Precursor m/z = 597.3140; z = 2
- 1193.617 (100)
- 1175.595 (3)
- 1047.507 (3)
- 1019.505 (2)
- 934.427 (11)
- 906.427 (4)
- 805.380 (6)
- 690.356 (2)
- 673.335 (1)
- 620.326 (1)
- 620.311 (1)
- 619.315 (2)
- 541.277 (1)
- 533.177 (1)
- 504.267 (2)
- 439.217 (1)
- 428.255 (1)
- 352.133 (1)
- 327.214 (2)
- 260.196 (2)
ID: RLGEYADEIK
Conf.: very high, 99%
Mods: none | Monoisotopic mass: 1192.6088 Da | Matched intensity: 92% | Bonds covered: 6 of 9 | Neutral mass: 1192.613 Da | Order not fixed by the main ion series: R1-G3, E4-Y5
Peak identities: 260.196 [y2], 327.214 [b3], 504.267 [y4], 619.315 [b5], 673.335 [b6-NH3], 690.356 [b6], 805.380 [b7], 906.427 [y8-H2O], 934.427 [b8], 1019.505 [y9-H2O], 1047.507 [b9], 1193.617 [prec]

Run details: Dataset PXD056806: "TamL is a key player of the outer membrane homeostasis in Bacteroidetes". The sample material stems from Flavobacterium johnsoniae. Conditions of this sample: medium: CYE medium. Cleaved with trypsin. The peptides were measured on timsTOF Pro.